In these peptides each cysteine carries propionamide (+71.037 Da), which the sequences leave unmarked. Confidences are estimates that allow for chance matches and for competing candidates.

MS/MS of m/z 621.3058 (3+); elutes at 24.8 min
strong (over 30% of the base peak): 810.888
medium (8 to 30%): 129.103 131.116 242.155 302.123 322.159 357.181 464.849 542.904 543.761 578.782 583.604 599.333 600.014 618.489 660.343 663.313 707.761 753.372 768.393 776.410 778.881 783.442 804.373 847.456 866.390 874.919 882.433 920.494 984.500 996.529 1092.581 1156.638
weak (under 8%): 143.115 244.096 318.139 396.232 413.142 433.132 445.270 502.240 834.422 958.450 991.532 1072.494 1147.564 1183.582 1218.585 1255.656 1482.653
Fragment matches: y(2) +M(+15.99)R 322.159, y(5) +NLN 663.313, y(6) +L 776.410, y(7) +A 847.456, y(8) +H 984.500, y(11)(2+) +YTA 660.343, y(12)(2+) +W 753.372, y(13)(2+) +D 810.888, y(14)(2+) +Q 874.919, b(2) +LQ 242.155, b(3) +D 357.181, b(9)(2+) 543.761, y(5)-CH4SO 599.333, y(14)-NH3(2+) 866.390, int QD 244.096
Best match: LQDWYTAHALNLNM(+15.99)R
Chance of being right: 99%
Modifications: oxidation on M14; Chemical formula: C82H124N24O24S; Monoisotopic mass: 1860.8941 Da; Intensity explained: 47%; Backbone bonds with an ion: 9 of 14; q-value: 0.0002; Neutral mass: 1860.896 Da; Order taken from the database: Y5-A7, N11-N13, M14-R15

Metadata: Taxonomy: Dicentrarchus labrax. Experimental condition: run type: pooled QC. Proteolysis: trypsin. The mass spectrometer used for acquisition was TripleTOF 5600.